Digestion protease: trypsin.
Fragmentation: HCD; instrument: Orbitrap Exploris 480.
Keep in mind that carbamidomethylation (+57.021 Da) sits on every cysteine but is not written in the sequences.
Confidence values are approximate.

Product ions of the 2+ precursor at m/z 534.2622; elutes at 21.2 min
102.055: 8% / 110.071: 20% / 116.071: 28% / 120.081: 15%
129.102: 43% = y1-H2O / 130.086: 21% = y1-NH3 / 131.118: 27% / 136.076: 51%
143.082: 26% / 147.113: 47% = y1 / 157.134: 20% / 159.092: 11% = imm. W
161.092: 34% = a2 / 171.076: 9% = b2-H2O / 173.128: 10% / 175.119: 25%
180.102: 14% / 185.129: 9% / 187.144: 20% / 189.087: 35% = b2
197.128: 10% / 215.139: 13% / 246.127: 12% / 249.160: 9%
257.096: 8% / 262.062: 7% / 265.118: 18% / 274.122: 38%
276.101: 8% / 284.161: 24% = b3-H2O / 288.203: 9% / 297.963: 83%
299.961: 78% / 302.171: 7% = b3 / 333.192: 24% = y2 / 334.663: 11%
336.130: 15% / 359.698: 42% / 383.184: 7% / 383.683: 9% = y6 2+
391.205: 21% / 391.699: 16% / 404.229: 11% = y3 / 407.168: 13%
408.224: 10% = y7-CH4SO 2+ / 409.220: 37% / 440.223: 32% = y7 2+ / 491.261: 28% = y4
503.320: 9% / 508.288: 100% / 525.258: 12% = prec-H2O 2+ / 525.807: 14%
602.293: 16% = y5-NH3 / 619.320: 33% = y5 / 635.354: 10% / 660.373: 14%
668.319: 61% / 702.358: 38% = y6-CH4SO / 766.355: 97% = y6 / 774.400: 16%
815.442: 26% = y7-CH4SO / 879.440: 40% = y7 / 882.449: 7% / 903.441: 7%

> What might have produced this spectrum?
STIM[+15.9949]QSAWK
Assignment confidence: 99%
Alternatives: -

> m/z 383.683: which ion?
The ion at m/z 383.683 is y6 2+, corresponding to the last 6 residues (MQSAWK), charge 2+.

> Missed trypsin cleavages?
No missed cleavages.

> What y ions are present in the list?
y1, y2, y3, y4, y5, y6 and y7.

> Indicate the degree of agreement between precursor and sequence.
The calculated value is m/z 534.2631, and the resulting error is -1.8 ppm.